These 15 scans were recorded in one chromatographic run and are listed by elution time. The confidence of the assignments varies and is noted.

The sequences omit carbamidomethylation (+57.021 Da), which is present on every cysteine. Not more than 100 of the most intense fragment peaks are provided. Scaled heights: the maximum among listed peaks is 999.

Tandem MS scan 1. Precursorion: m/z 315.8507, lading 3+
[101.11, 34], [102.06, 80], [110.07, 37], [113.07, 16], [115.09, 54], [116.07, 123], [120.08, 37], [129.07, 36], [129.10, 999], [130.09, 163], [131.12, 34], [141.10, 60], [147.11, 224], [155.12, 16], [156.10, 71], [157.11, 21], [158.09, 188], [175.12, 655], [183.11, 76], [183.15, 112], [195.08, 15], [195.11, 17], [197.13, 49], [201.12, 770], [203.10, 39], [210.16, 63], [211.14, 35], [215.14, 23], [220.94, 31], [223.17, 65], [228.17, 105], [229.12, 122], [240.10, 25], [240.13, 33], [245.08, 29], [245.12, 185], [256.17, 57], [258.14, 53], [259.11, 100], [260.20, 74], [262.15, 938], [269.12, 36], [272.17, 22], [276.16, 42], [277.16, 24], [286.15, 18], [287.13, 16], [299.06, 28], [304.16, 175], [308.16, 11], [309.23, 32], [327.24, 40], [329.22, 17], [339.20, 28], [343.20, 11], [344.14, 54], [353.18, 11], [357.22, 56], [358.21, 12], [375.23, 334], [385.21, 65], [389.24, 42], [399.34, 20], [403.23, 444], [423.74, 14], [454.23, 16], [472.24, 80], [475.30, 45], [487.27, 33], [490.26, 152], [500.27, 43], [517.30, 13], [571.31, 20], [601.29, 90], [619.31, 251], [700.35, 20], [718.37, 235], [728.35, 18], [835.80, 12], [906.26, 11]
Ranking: {"VKVEDISR": "99%"}
PTMs: none | Elemental formula: C40H72N12O14 | Calculated monoisotopic mass: 944.5291 Da
Peak labels: 175.12 -> y1, 262.15 -> y2, 375.23 -> y3, 490.26 -> y4, 619.31 -> y5, 718.37 -> y6, 423.74 -> y7^2, 228.17 -> b2, 327.24 -> b3, 571.31 -> b5, 157.11 -> y1-H2O, 158.09 -> y1-NH3, 245.12 -> y2-NH3, 358.21 -> y3-NH3, 601.29 -> y5-H2O, 210.16 -> b2-H2O, 211.14 -> b2-NH3, 309.23 -> b3-H2O, 155.12 -> b3-H2O^2, 183.11 -> internal IS-H2O, 201.12 -> internal IS, 229.12 -> internal VE, 245.08 -> internal ED, 344.14 -> internal VED, 472.24 -> internal KVED, 101.11 -> imm K, 102.06 -> imm E

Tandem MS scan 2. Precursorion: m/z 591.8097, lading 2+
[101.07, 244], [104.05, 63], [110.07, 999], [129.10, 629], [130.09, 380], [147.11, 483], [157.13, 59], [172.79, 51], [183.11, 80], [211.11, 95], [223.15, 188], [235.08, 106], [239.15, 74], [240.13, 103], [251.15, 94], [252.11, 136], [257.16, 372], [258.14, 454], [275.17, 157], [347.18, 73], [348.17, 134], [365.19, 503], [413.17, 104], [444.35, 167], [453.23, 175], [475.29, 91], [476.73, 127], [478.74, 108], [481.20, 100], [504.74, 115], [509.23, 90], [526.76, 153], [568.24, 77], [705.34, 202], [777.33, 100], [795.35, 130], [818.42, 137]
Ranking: {"LNHIDDSIQK": "99%"}
PTMs: none | Elemental formula: C50H83N15O18 | Calculated monoisotopic mass: 1181.6041 Da
Peak labels: 147.11 -> y1, 275.17 -> y2, 475.29 -> y4, 705.34 -> y6, 818.42 -> y7, 365.19 -> b3, 795.35 -> b7, 129.10 -> y1-H2O, 130.09 -> y1-NH3, 257.16 -> y2-H2O, 258.14 -> y2-NH3, 526.76 -> y9-NH3^2, 211.11 -> b2-NH3, 347.18 -> b3-H2O, 348.17 -> b3-NH3, 223.15 -> internal HI-CO, 251.15 -> internal HI, 252.11 -> internal NH, 481.20 -> internal HIDD, 101.07 -> imm Q, 110.07 -> imm H

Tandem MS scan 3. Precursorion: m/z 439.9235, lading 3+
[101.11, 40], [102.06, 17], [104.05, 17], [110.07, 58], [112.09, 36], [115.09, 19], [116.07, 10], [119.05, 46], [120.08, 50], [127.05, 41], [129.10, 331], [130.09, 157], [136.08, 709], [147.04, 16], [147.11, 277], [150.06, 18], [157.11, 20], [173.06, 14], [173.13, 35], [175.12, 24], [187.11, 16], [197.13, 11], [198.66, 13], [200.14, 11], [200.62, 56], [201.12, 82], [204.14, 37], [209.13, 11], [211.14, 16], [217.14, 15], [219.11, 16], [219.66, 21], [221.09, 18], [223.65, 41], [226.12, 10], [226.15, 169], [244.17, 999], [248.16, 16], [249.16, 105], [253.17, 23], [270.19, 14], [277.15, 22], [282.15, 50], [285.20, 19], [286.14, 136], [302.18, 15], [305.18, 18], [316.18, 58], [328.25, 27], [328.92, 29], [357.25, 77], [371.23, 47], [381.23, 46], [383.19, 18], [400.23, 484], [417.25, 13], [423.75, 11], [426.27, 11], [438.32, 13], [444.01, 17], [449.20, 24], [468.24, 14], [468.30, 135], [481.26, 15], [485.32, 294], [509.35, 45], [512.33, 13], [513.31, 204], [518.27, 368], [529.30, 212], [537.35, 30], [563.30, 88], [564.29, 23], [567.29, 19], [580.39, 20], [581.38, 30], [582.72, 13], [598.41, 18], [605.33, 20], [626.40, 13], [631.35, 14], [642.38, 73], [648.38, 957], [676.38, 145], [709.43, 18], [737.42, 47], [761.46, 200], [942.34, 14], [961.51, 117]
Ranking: {"RKDIYLGDIPK": "99%"}
PTMs: none | Elemental formula: C60H100N16O17 | Calculated monoisotopic mass: 1316.7452 Da
Peak labels: 147.11 -> y1, 244.17 -> y2, 357.25 -> y3, 529.30 -> y5, 642.38 -> y6, 285.20 -> b2, 400.23 -> b3, 200.62 -> b3^2, 513.31 -> b4, 676.38 -> b5, 961.51 -> b8, 481.26 -> b8^2, 129.10 -> y1-H2O, 130.09 -> y1-NH3, 226.15 -> y2-H2O, 248.16 -> b4-H2O^2, 485.32 -> a4, 648.38 -> a5, 173.06 -> internal GD, 211.14 -> internal IP, 249.16 -> internal IY-CO, 277.15 -> internal IY, 286.14 -> internal LGD, 383.19 -> internal GDIP, 449.20 -> internal YLGD, 101.11 -> imm K, 112.09 -> imm R-NH3, 136.08 -> imm Y

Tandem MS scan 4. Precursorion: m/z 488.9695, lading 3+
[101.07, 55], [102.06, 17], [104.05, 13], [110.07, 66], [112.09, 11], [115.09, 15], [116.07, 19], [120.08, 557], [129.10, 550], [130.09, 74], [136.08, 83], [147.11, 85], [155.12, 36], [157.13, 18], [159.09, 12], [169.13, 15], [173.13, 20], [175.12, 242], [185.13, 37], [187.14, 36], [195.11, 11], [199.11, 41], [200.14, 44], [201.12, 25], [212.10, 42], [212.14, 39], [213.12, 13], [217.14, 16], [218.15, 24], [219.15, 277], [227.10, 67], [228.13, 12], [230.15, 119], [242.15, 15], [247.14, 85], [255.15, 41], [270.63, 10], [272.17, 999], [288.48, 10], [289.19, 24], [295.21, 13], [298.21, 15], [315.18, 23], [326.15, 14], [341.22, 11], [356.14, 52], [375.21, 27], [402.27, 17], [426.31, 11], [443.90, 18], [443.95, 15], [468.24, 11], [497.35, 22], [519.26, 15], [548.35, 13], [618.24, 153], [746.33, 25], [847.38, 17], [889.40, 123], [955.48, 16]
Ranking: {"KALIAQPNNILAAK": "90%"}
PTMs: none | Elemental formula: C66H117N19O18 | Calculated monoisotopic mass: 1463.8824 Da
Peak labels: 147.11 -> y1, 218.15 -> y2, 289.19 -> y3, 402.27 -> y4, 200.14 -> b2, 426.31 -> b4, 497.35 -> b5, 129.10 -> y1-H2O, 130.09 -> y1-NH3, 201.12 -> y2-NH3, 295.21 -> b3-H2O, 101.07 -> imm Q

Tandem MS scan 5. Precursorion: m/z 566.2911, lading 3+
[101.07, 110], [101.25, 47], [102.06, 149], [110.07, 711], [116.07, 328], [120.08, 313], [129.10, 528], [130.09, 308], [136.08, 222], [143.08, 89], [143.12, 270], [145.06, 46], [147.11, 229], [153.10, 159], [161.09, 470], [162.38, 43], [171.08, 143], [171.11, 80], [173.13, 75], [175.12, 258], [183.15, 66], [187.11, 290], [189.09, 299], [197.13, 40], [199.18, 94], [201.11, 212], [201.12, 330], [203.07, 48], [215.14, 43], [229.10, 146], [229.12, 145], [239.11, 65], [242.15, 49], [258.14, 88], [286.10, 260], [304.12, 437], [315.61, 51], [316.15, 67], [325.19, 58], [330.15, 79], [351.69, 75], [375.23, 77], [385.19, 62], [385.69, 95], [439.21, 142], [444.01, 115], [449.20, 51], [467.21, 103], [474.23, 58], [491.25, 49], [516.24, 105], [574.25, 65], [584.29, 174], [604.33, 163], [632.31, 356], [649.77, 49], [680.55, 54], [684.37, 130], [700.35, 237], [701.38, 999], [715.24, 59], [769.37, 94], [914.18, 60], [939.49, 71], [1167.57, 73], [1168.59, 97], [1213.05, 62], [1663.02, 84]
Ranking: {"TSDLIPMTHPINTEK": "99%"}
PTMs: none | Elemental formula: C73H121N19O25S | Calculated monoisotopic mass: 1695.8502 Da
Peak labels: 147.11 -> y1, 491.25 -> y4, 604.33 -> y5, 701.38 -> y6, 939.49 -> y8, 1167.57 -> y10, 584.29 -> y10^2, 189.09 -> b2, 304.12 -> b3, 129.10 -> y1-H2O, 130.09 -> y1-NH3, 258.14 -> y2-H2O, 632.31 -> y11-NH3^2, 171.08 -> b2-H2O, 286.10 -> b3-H2O, 161.09 -> a2, 201.11 -> internal PM-CO, 201.12 -> internal DL-CO, 203.07 -> internal SD, 229.10 -> internal PM, 229.12 -> internal DL, 239.11 -> internal TH, 316.15 -> internal SDL, 325.19 -> internal PIN, 330.15 -> internal PMT, 467.21 -> internal PMTH, 102.06 -> imm E, 110.07 -> imm H

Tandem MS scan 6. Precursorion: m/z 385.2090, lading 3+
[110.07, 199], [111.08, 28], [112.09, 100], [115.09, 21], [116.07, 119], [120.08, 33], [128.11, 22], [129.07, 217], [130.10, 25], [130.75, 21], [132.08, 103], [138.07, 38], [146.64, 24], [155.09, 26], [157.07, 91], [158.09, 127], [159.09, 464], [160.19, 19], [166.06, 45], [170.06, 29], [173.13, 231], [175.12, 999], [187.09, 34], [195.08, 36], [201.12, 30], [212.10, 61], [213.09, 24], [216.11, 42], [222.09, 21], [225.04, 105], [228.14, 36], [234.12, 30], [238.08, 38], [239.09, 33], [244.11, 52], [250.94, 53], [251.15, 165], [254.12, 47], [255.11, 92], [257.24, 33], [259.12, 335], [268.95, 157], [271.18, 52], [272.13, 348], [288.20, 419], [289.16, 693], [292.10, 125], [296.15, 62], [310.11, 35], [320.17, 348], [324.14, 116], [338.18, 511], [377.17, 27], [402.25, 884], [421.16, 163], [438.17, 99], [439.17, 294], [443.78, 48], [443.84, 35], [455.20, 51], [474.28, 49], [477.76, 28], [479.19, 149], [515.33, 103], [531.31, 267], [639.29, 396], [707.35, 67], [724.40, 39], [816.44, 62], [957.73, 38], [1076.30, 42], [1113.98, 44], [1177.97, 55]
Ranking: {"SLHWDILNR": "99%"}
PTMs: none | Elemental formula: C52H80N16O14 | Calculated monoisotopic mass: 1152.6040 Da
Peak labels: 175.12 -> y1, 289.16 -> y2, 402.25 -> y3, 515.33 -> y4, 816.44 -> y6, 201.12 -> b2, 338.18 -> b3, 639.29 -> b5, 158.09 -> y1-NH3, 272.13 -> y2-NH3, 320.17 -> b3-H2O, 173.13 -> a2, 228.14 -> internal LN, 251.15 -> internal LH, 296.15 -> internal HW-CO, 324.14 -> internal HW, 439.17 -> internal HWD, 112.09 -> imm R-NH3, 159.09 -> imm W

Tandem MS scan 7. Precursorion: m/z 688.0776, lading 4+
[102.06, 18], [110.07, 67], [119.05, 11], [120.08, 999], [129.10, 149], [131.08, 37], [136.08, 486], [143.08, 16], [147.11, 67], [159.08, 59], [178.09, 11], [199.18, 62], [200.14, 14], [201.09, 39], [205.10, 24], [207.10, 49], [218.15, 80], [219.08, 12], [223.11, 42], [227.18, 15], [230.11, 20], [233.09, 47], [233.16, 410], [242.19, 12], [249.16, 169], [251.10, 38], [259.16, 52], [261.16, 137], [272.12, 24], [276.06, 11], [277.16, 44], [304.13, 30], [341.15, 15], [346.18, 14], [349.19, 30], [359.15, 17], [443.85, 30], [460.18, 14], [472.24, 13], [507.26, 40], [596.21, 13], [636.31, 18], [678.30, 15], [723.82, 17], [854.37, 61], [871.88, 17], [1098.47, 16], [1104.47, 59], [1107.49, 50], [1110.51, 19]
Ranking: {"FLIYSAAELKENHESYSMESAMAK": "90%"}
PTMs: none | Elemental formula: C121H185N29O40S2 | Calculated monoisotopic mass: 2748.2775 Da
Peak labels: 147.11 -> y1, 218.15 -> y2, 349.19 -> y3, 507.26 -> y5, 636.31 -> y6, 854.37 -> y8, 1104.47 -> y10, 261.16 -> b2, 129.10 -> y1-H2O, 200.14 -> y2-H2O, 1098.47 -> y20-NH3^2, 233.16 -> a2, 131.08 -> internal SA-CO, 143.08 -> internal AA, 159.08 -> internal SA, 199.18 -> internal LI-CO, 201.09 -> internal AE, 219.08 -> internal SM, 223.11 -> internal YS-CO, 227.18 -> internal LI, 230.11 -> internal SAA, 233.09 -> internal YS-H2O, 242.19 -> internal LK, 249.16 -> internal IY-CO, 251.10 -> internal YS, 272.12 -> internal AAE, 277.16 -> internal IY, 359.15 -> internal SAAE, 102.06 -> imm E, 110.07 -> imm H, 120.08 -> imm F, 136.08 -> imm Y

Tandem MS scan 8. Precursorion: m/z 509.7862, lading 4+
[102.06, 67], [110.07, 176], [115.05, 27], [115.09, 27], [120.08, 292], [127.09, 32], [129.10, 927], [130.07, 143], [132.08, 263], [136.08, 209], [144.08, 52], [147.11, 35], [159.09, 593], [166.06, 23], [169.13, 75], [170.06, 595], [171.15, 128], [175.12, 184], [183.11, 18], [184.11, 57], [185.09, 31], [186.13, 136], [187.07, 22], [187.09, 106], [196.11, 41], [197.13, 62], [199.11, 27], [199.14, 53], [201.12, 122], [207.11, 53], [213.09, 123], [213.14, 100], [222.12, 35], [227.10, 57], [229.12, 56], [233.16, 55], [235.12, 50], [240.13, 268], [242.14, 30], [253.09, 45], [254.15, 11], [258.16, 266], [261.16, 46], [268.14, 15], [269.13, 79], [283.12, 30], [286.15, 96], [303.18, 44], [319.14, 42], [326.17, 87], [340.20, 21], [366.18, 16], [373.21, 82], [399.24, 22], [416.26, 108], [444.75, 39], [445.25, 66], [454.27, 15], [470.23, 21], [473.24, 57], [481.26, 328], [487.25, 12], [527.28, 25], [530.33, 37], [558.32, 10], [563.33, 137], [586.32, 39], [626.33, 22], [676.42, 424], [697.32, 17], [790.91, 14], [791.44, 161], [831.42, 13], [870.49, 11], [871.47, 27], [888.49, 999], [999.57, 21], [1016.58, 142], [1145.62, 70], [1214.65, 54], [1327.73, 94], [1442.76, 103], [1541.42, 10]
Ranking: {"FLDHLKVPVISSNVNPEK": "90%"}
PTMs: none | Elemental formula: C93H150N24O27 | Calculated monoisotopic mass: 2035.1102 Da
Peak labels: 147.11 -> y1, 373.21 -> y3, 487.25 -> y4, 586.32 -> y5, 888.49 -> y16^2, 444.75 -> y16^4, 261.16 -> b2, 626.33 -> b5, 129.10 -> y1-H2O, 470.23 -> y4-NH3, 235.12 -> y4-H2O^2, 233.16 -> a2, 102.06 -> imm E, 110.07 -> imm H, 120.08 -> imm F
Likely co-fragmented peptide: WVVEKPDLFIQR, 3+, precursor 510.62. Ions: 175.12 -> y1, 286.15 -> b2, 303.18 -> y2, 416.26 -> y3, 563.33 -> y4, 676.42 -> y5, 791.44 -> y6, 1016.58 -> y8

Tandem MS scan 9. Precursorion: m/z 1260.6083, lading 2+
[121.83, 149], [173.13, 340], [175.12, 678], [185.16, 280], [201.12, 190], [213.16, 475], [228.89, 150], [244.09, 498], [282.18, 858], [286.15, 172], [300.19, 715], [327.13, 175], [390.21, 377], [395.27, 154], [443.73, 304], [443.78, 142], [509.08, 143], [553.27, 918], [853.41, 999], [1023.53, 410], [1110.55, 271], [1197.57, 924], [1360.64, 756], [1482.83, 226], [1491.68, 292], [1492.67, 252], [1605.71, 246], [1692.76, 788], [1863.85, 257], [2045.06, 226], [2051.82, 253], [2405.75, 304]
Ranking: {"VLSINETASNMYSSGISNVYSQR": "99%"}
PTMs: none | Elemental formula: C106H170N30O39S | Calculated monoisotopic mass: 2519.1962 Da
Peak labels: 175.12 -> y1, 390.21 -> y3, 553.27 -> y4, 853.41 -> y7, 1023.53 -> y9, 1110.55 -> y10, 1197.57 -> y11, 1360.64 -> y12, 1491.68 -> y13, 1605.71 -> y14, 1692.76 -> y15, 213.16 -> b2, 300.19 -> b3, 286.15 -> y2-NH3, 282.18 -> b3-H2O, 395.27 -> b4-H2O, 185.16 -> a2, 173.13 -> internal LS-CO, 201.12 -> internal LS, 244.09 -> internal NE

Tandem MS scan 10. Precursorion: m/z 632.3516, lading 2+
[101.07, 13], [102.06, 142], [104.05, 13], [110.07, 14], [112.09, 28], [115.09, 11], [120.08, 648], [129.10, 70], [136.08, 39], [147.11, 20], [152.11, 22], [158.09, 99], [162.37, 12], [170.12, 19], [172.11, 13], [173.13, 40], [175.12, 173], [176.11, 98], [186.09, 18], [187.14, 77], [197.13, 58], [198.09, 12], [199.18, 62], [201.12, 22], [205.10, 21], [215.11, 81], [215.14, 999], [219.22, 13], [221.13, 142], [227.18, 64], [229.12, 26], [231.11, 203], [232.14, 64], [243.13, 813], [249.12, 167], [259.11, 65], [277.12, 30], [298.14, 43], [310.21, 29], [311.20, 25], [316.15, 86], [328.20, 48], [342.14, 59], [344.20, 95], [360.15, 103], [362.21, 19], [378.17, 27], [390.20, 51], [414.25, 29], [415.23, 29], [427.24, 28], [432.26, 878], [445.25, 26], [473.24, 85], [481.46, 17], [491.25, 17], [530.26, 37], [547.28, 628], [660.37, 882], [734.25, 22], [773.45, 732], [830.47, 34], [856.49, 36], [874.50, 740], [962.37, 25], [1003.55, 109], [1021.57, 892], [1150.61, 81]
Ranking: {"LEFTLIDSLGR": "99%"}
PTMs: none | Elemental formula: C57H94N14O18 | Calculated monoisotopic mass: 1262.6871 Da
Peak labels: 175.12 -> y1, 232.14 -> y2, 432.26 -> y4, 547.28 -> y5, 660.37 -> y6, 773.45 -> y7, 874.50 -> y8, 1021.57 -> y9, 1150.61 -> y10, 243.13 -> b2, 390.20 -> b3, 491.25 -> b4, 158.09 -> y1-NH3, 215.11 -> y2-NH3, 328.20 -> y3-NH3, 414.25 -> y4-H2O, 415.23 -> y4-NH3, 530.26 -> y5-NH3, 856.49 -> y8-H2O, 1003.55 -> y9-H2O, 473.24 -> b4-H2O, 215.14 -> a2, 362.21 -> a3, 173.13 -> internal SL-CO, 199.18 -> internal LI-CO, 201.12 -> internal SL, 221.13 -> internal FT-CO, 227.18 -> internal LI, 229.12 -> internal ID, 231.11 -> internal FT-H2O, 249.12 -> internal FT, 259.11 -> internal EF-H2O, 277.12 -> internal EF, 298.14 -> internal IDS-H2O, 316.15 -> internal IDS, 102.06 -> imm E, 112.09 -> imm R-NH3, 120.08 -> imm F

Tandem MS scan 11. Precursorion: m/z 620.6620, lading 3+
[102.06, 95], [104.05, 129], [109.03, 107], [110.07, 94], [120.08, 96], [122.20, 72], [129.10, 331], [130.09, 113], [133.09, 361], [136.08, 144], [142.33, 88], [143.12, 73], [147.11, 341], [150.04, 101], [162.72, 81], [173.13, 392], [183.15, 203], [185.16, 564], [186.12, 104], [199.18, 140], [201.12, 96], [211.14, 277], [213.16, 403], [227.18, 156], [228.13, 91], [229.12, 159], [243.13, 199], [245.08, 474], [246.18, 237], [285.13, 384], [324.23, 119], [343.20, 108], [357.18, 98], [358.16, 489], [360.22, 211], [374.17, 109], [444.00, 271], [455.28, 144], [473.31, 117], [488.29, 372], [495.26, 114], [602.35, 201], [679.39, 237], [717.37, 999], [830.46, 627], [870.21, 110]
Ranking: {"VLLEMEDSIIDELNVK": "99%"}
PTMs: none | Elemental formula: C81H138N18O29S | Calculated monoisotopic mass: 1858.9598 Da
Peak labels: 147.11 -> y1, 246.18 -> y2, 360.22 -> y3, 473.31 -> y4, 602.35 -> y5, 717.37 -> y6, 830.46 -> y7, 213.16 -> b2, 129.10 -> y1-H2O, 130.09 -> y1-NH3, 343.20 -> y3-NH3, 185.16 -> a2, 173.13 -> internal SI-CO, 199.18 -> internal LL-CO, 201.12 -> internal SI, 227.18 -> internal LL, 228.13 -> internal LN, 229.12 -> internal ID, 243.13 -> internal LE, 245.08 -> internal ED, 357.18 -> internal ELN, 358.16 -> internal IDE, 374.17 -> internal LEM, 102.06 -> imm E, 104.05 -> imm M

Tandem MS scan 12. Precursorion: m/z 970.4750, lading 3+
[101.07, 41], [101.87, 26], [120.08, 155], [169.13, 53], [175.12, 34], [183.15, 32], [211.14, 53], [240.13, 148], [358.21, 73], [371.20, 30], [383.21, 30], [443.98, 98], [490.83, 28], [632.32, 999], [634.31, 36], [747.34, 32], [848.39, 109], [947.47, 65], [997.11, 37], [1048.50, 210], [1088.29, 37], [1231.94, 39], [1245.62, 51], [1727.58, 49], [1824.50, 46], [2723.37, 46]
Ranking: {"GSIFPLFMEQIQCGGPVTVTDPQMTR": "60%"}
Peak labels: 175.12 -> y1, 632.32 -> y5, 747.34 -> y6, 848.39 -> y7, 947.47 -> y8, 1048.50 -> y9, 240.13 -> b3-H2O, 1245.62 -> b11-H2O, 183.15 -> internal PL-CO, 211.14 -> internal PL, 358.21 -> internal IFP, 101.07 -> imm Q, 120.08 -> imm F

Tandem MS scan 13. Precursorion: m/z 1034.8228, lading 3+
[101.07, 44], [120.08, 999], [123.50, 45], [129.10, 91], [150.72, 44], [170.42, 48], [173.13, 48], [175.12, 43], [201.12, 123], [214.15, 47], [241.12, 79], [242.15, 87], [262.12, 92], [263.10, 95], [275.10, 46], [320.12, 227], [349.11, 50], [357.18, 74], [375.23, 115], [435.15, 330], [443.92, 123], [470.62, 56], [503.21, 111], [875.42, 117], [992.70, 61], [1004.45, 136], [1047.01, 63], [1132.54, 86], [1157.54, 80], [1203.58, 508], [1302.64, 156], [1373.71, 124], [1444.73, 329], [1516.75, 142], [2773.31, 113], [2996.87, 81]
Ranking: {"DGFDLQLFNNMEYAAAVAKENAAEDISR": "90%"}
PTMs: none | Elemental formula: C134H204N36O47S | Calculated monoisotopic mass: 3101.4400 Da
Peak labels: 175.12 -> y1, 375.23 -> y3, 875.42 -> y8, 1004.45 -> y9, 1132.54 -> y10, 1203.58 -> y11, 1302.64 -> y12, 1373.71 -> y13, 1444.73 -> y14, 1157.54 -> y21^2, 320.12 -> b3, 435.15 -> b4, 173.13 -> internal IS-CO, 201.12 -> internal IS, 214.15 -> internal LQ-CO, 242.15 -> internal LQ, 262.12 -> internal FN, 263.10 -> internal FD, 357.18 -> internal DLQ, 101.07 -> imm Q, 120.08 -> imm F

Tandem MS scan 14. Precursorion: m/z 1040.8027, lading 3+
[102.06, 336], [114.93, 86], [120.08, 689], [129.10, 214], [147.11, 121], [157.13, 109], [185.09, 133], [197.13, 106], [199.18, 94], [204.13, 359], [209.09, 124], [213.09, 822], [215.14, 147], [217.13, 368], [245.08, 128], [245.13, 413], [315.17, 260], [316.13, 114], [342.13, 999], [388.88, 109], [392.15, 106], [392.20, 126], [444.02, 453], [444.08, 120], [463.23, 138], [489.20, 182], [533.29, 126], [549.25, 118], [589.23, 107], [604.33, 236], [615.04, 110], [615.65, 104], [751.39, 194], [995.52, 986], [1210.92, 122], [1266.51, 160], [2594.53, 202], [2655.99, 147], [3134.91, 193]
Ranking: {"IAFGCPAM[Oxidation]GSEELEPDEFEPFFASIEGK": "90%"}
PTMs: oxidation on M8 | Elemental formula: C140H202N30O47S2 | Calculated monoisotopic mass: 3119.3780 Da
Peak labels: 147.11 -> y1, 204.13 -> y2, 533.29 -> y5, 604.33 -> y6, 751.39 -> y7, 995.52 -> y9, 549.25 -> b5, 1266.51 -> b12, 129.10 -> y1-H2O, 315.17 -> y3-H2O, 157.13 -> a2, 316.13 -> internal PAM[Oxidation], 342.13 -> internal EPD, 392.20 -> internal PFF, 463.23 -> internal PFFA, 589.23 -> internal PAM[Oxidation]GSE, 102.06 -> imm E, 120.08 -> imm F

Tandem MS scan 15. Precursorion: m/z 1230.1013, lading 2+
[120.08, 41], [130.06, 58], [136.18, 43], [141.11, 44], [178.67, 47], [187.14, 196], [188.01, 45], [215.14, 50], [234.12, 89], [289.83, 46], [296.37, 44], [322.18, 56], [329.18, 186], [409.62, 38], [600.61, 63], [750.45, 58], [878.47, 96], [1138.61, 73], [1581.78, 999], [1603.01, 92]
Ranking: {"TINFWDTPGSSDFIGEVVTAFR": "90%"}
PTMs: none | Elemental formula: C113H163N27O35 | Calculated monoisotopic mass: 2458.1805 Da
Peak labels: 322.18 -> y2, 878.47 -> y8, 1138.61 -> y10, 1581.78 -> y15, 215.14 -> b2, 329.18 -> b3, 187.14 -> a2, 120.08 -> imm F

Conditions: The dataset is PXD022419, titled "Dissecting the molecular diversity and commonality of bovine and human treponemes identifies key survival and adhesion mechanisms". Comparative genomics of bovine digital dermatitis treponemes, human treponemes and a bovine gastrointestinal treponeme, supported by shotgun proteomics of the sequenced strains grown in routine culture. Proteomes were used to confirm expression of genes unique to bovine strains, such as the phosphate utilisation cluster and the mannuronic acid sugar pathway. The digesting enzyme was trypsin. Instrument of acquisition: Q Exactive.